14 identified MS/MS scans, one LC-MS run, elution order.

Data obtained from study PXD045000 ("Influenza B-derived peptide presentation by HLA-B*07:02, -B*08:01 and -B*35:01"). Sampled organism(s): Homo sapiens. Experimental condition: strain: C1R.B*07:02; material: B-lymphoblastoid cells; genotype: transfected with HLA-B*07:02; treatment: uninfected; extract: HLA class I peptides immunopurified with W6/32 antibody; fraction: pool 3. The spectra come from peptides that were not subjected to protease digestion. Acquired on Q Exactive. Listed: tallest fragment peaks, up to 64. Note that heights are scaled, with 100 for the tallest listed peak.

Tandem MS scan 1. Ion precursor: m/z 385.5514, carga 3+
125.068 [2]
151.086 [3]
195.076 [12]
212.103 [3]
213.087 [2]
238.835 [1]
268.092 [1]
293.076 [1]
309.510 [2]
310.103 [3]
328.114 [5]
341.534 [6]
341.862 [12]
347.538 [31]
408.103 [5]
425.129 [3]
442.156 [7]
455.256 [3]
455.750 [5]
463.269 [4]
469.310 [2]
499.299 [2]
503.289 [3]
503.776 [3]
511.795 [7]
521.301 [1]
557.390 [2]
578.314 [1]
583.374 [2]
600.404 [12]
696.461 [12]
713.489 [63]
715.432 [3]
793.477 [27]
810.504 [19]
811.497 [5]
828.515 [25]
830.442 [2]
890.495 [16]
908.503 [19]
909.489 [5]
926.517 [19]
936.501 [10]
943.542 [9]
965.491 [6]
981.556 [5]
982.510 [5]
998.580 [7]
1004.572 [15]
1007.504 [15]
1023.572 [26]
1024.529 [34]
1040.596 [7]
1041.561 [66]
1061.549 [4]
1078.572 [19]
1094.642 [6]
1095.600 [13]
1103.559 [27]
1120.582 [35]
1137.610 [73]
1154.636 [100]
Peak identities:
y4 557.390
y5 713.489
y6 828.515
y7 943.542
y8 1040.596
y8(3+) 347.538
b2 212.103
b4 442.156
y5-NH3 696.461
y6-H2O 810.504
y7-NH3 926.517
y7-H2O(2+) 463.269
y8-NH3 1023.572
y8-H2O(2+) 511.795
b2-NH3 195.076
b3-NH3 310.103
b4-NH3 425.129
p 1154.636
internal PDD 328.114
internal RRR 469.310
Top hit: NPDDRRRLL 0.99
From protein: SAM domain-containing protein SAMSN-1 (SAMSN1, Q9NSI8)

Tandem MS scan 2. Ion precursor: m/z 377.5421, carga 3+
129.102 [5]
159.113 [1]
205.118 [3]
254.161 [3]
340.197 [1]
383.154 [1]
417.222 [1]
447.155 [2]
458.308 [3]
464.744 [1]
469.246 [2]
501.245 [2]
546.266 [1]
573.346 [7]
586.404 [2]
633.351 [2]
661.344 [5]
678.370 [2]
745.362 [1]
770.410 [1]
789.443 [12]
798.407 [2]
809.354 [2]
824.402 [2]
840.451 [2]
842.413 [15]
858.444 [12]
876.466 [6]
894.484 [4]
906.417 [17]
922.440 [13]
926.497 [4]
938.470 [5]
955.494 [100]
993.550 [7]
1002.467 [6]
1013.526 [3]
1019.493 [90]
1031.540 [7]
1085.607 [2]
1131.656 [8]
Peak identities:
y2 205.118
y8 993.550
b6 798.407
b7 926.497
b8 1013.526
a6 770.410
Top hit: HPRPYFKSV 0.90
From protein: NIPA-like protein 2 (NIPAL2, Q9H841)
Likely also present: RPYEKGRLI, charge 3, m/z 377.89; its peaks: b2 254.161, b3 417.222, y4 458.308, b4 546.266, y5 586.404

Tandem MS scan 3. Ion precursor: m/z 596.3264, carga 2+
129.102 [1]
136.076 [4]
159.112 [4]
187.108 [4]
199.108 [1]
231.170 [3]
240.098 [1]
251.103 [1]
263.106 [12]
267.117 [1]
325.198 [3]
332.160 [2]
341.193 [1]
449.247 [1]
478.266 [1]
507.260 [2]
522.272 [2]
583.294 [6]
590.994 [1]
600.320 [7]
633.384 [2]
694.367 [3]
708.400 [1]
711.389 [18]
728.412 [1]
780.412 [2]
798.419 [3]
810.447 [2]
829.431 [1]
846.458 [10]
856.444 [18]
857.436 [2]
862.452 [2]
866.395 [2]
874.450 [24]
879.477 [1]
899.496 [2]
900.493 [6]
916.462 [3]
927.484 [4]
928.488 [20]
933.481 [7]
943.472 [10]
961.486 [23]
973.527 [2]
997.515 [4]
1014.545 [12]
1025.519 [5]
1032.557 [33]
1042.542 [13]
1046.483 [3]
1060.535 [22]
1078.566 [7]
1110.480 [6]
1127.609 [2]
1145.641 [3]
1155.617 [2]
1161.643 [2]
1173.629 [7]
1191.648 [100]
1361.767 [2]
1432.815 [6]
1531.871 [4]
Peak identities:
y2 231.170
b3 341.193
b5 583.294
b6 711.389
b7 874.450
b8 961.486
b6-NH3 694.367
b7-H2O 856.444
b8-H2O 943.472
b9-H2O 1042.542
b9-NH3(2+) 522.272
a7 846.458
p 1191.648
internal KYSV 478.266
imm(Y) 136.076
Top hit: SPRQNKYSVL 0.99
From protein: Dolichol-phosphate mannosyltransferase subunit 1 (DPM1, O60762)

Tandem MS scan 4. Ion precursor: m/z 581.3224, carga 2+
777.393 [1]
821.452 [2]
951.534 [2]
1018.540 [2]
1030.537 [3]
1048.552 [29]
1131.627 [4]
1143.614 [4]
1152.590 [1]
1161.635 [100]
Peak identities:
y7 821.452
b7 777.393
b9 1030.537
p 1161.635
Top hit: SPRSYVSPRI 0.90
From protein: WW domain-containing adapter protein with coiled-coil (WAC, Q9BTA9)

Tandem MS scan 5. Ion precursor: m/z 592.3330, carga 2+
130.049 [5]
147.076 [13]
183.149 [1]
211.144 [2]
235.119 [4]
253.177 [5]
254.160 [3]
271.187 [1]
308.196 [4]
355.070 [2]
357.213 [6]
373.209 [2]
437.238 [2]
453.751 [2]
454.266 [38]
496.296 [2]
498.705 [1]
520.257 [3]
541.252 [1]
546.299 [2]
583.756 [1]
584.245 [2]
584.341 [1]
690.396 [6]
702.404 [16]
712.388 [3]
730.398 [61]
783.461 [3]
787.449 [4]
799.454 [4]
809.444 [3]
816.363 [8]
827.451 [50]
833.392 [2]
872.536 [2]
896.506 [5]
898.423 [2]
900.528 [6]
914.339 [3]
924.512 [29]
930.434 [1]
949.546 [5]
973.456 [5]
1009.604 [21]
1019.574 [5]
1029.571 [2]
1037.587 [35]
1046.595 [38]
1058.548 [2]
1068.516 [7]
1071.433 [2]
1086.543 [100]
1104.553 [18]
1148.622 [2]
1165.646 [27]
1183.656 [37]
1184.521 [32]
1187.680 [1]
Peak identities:
y1 147.076
y3 357.213
y4 454.266
y8 949.546
y9 1046.595
b2 235.119
b4 520.257
b6 730.398
b7 827.451
b9 1037.587
y1-NH3 130.049
y4-NH3 437.238
y9-NH3 1029.571
b3-H2O 373.209
b6-H2O 712.388
b7-H2O 809.444
b8-H2O(2+) 453.751
b9-H2O 1019.574
a6 702.404
a7 799.454
p 1183.656
internal PL-CO 183.149
internal PL 211.144
internal PR 254.160
internal PLP 308.196
internal PREPLP 690.396
Top hit: HPREPLPPIQ 0.99
From protein: X-ray repair cross-complementing protein 5 (XRCC5, P13010)

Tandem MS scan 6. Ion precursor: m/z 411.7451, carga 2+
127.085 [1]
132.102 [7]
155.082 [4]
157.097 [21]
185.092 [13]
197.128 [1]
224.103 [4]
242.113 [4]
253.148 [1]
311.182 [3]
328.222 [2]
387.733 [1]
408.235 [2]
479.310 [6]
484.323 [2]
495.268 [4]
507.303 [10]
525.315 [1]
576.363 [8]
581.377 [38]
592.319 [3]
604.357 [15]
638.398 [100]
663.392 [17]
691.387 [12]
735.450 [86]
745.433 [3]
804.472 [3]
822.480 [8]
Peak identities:
y1 132.102
y3 328.222
y4 484.323
y5 581.377
y6 638.398
y7 735.450
b2 185.092
b3 242.113
b5 495.268
b6 592.319
b7 691.387
b3-H2O 224.103
a2 157.097
a7 663.392
p 822.480
internal PG-CO 127.085
internal PG 155.082
internal PV 197.128
internal GPR 311.182
internal PGPR 408.235
internal PGPRPV 604.357
Top hit: SPGPRPVL 0.99
From protein: Peroxisome proliferator-activated receptor gamma coactivator-related protein 1 (PPRC1, Q5VV67)

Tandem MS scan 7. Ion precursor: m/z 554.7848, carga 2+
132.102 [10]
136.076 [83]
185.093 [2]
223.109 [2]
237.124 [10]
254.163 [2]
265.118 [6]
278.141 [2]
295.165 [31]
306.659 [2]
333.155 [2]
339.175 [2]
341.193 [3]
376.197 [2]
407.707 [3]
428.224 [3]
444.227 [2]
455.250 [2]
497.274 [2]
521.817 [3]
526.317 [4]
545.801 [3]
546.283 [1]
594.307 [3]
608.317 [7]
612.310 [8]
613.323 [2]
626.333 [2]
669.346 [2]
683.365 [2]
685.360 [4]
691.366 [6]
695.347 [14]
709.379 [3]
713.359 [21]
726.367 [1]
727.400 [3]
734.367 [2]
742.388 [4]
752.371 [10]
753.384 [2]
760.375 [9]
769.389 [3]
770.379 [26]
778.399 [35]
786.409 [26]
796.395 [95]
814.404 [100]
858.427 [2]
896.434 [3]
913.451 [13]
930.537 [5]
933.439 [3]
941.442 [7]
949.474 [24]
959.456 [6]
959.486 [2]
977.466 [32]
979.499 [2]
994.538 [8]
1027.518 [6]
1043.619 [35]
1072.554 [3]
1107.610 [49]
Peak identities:
y1 132.102
y2 295.165
b2 185.093
b3 341.193
b4 428.224
b6 612.310
b6(2+) 306.659
b7 713.359
b8 814.404
b8(2+) 407.707
b9 977.466
b7-H2O 695.347
b8-H2O 796.395
b9-H2O 959.456
a7 685.360
a8 786.409
a9 949.474
internal TY-CO 237.124
internal PR 254.163
internal TY 265.118
imm(Y) 136.076
Top hit: SPRSPSTTYL 0.99
From protein: Chromatin assembly factor 1 subunit A (CHAF1A, Q13111)

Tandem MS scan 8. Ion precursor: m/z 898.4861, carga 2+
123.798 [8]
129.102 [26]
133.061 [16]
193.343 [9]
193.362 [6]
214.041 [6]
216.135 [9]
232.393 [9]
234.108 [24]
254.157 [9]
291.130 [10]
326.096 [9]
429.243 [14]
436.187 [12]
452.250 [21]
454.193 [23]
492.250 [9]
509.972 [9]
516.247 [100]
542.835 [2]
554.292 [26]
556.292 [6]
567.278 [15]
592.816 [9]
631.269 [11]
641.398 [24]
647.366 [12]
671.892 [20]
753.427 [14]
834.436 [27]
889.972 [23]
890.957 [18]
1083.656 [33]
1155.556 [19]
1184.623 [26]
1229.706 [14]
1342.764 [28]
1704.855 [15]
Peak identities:
y1 133.061
y2 234.108
y3 291.130
y4 454.193
y5 567.278
b4 429.243
b6 641.398
b11 1229.706
b12 1342.764
b12(2+) 671.892
b13(2+) 753.427
y4-H2O 436.187
p-NH3(2+) 889.972
Top hit: VSKNLVAM[+15.9949]KEILYGTN 0.90
From protein: Calcium-binding protein 39 (CAB39, Q9Y376)

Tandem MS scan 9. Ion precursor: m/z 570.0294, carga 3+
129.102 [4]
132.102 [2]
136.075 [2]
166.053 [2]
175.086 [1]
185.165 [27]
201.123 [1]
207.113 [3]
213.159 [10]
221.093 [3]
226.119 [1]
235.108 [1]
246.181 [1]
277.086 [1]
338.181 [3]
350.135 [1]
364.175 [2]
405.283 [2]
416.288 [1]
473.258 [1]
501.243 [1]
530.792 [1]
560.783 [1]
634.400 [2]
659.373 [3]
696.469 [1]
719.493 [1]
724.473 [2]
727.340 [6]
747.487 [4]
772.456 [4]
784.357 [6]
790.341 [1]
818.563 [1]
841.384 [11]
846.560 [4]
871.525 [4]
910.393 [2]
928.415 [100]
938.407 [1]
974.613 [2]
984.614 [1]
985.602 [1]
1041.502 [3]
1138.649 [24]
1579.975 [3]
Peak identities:
y2 246.181
y4 416.288
y6 659.373
y7 772.456
y8 871.525
y9 984.614
y15 1579.975
b7 724.473
Top hit: KPISKAVIVLNEGIKV 0.90
From protein: Carboxypeptidase D (CPD, O75976)

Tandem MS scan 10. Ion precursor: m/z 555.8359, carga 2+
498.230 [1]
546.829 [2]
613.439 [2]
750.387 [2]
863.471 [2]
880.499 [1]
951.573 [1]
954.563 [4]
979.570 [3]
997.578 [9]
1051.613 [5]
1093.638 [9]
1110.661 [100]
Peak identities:
y5 613.439
y8 954.563
b4 498.230
b7 880.499
b8 979.570
b6-NH3 750.387
b7-NH3 863.471
a8 951.573
p-H2O(2+) 546.829
p 1110.661
Top hit: RPEDRILVL 0.90

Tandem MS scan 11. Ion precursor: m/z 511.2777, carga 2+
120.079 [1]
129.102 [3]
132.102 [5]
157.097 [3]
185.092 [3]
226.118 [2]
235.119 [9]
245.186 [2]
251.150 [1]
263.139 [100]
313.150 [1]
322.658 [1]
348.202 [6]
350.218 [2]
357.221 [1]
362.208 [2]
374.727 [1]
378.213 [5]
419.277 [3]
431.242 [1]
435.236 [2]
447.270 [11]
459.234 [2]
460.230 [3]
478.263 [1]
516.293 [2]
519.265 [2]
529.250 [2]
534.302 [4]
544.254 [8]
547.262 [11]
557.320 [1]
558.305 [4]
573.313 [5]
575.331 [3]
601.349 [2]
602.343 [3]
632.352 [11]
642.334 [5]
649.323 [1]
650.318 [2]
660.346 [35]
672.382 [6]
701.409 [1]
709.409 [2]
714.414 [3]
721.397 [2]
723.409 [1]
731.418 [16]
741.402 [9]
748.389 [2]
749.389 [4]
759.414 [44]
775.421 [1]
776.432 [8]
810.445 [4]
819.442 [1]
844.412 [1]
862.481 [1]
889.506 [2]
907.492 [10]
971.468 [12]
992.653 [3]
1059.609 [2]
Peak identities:
y2 263.139
y3 362.208
y6 709.409
b2 185.092
b3 313.150
b5 547.262
b6 660.346
b7 759.414
b5-H2O 529.250
b6-H2O 642.334
b7-H2O 741.402
a2 157.097
a5 519.265
a6 632.352
a7 731.418
internal PQ 226.118
internal PH 235.119
internal HL 251.150
internal PHL 348.202
internal HLV 350.218
internal PHLV 447.270
internal PQPH 460.230
internal PQPHL 573.313
internal PQPHLV 672.382
imm(F) 120.079
Top hit: SPQPHLVPF 0.99
From protein: Transcription initiation factor TFIID subunit 4B (TAF4B, Q92750)

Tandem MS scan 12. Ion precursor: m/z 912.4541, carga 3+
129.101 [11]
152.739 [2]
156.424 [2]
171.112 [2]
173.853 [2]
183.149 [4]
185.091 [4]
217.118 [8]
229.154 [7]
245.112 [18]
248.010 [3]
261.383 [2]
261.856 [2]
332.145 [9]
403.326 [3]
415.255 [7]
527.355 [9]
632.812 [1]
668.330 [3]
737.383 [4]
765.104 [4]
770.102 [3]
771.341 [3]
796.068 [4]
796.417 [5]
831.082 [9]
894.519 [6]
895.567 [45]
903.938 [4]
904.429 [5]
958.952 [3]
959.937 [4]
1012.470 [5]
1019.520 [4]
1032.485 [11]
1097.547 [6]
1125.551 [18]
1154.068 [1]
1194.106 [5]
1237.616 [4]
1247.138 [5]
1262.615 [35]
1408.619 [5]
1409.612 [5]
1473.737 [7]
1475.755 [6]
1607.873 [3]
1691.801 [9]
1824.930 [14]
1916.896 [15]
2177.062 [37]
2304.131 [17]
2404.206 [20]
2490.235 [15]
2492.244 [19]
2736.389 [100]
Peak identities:
y2 245.112
y3 332.145
y13 1473.737
y13(2+) 737.383
y16 1824.930
b6 668.330
b9 1012.470
b10 1125.551
b11 1262.615
b17 1916.896
b17(2+) 958.952
b18(2+) 1032.485
b19 2177.062
b21 2404.206
b21-NH3(2+) 1194.106
b22-NH3(2+) 1237.616
Top hit: RPSPETQDTIHPLDEEAFLKVSPE 0.90
From protein: Interleukin-10 receptor subunit alpha (IL10RA, Q13651)

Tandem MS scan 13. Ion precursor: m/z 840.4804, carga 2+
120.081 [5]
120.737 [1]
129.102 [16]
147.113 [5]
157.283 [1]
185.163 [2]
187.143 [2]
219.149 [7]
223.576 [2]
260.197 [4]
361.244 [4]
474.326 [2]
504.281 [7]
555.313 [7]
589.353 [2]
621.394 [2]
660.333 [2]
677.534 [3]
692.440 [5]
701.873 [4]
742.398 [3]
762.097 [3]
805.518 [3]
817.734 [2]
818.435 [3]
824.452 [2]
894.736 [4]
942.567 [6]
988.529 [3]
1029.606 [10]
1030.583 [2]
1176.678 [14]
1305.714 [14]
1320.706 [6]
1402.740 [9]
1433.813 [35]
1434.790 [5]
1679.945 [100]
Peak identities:
y1 147.113
y2 260.197
y3 361.244
y4 474.326
y5 621.394
y6 692.440
y7 805.518
y8 942.567
y9 1029.606
y10 1176.678
y11 1305.714
y12 1433.813
b4 504.281
b8 988.529
y1-H2O 129.102
b12-H2O 1402.740
b12-H2O(2+) 701.873
a2 219.149
p 1679.945
imm(F) 120.081
Top hit: FVKEFSHIAFLTIK 0.99
From protein: Lysosomal protective protein (CTSA, P10619)

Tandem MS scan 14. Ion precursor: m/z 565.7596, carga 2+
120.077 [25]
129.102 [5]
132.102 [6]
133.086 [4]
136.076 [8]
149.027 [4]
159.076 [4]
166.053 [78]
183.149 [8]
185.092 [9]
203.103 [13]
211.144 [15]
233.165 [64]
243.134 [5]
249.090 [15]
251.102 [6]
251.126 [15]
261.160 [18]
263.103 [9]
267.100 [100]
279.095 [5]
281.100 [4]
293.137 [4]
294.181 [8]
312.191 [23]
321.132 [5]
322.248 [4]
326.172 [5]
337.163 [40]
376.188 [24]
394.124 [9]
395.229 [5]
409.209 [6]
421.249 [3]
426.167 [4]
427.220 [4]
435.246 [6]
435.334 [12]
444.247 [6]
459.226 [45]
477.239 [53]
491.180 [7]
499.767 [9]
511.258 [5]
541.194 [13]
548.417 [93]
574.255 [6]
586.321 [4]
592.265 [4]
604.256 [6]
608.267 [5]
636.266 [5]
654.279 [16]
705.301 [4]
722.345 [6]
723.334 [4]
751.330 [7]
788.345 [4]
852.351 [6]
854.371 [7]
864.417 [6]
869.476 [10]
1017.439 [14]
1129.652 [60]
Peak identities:
y1 166.053
y2 267.100
y4 477.239
y5 592.265
b2 261.160
b3 376.188
b5 654.279
b6 751.330
b7 864.417
y2-CH4SO 203.103
y2-H2O 249.090
y4-H2O 459.226
y5-H2O 574.255
y7-H2O 852.351
b5-H2O 636.266
a2 233.165
a6 723.334
internal PL-CO 183.149
internal PL 211.144
internal FD 263.103
internal PLT-H2O 294.181
internal PLT 312.191
internal DPL 326.172
internal DYD 394.124
internal FDY 426.167
internal DPLT 427.220
internal DYDP 491.180
internal FDYD 541.194
imm(Y) 136.076
Top hit: LFDYDPLTM[+15.9949] 0.99
From protein: RIMS-binding protein 2 (RIMBP2, O15034)